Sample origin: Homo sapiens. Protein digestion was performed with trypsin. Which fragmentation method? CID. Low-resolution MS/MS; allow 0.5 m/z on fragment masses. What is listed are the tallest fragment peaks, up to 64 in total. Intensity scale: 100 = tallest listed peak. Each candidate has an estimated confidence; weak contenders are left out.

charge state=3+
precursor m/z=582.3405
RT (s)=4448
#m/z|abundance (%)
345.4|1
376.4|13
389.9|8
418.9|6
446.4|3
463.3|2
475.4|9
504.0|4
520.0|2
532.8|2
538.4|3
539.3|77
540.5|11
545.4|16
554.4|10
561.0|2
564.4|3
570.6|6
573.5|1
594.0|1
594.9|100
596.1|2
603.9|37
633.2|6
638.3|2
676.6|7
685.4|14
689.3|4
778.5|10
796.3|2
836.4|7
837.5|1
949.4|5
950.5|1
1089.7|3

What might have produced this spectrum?
(+229.16)-MSIQFLGTVYK(+229.16) (high)

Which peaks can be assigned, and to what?
y1 at 376.4 | b5++ at 418.9 | y6-H2O++ at 446.4 | b6++ at 475.4 | b7++ at 504.0 | y2 at 539.3 | y2 isotope at 540.5 | b8-H2O++ at 545.4 | b8++ at 554.4 | b9-H2O++ at 594.9 | b9++ at 603.9 | y3 at 638.3 | b10++ at 685.4 | b4 at 689.3 | y5-H2O at 778.5 | y5 at 796.3 | b5 at 836.4 | b5 isotope at 837.5 | b6 at 949.4 | b6 isotope at 950.5

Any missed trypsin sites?
No missed cleavages.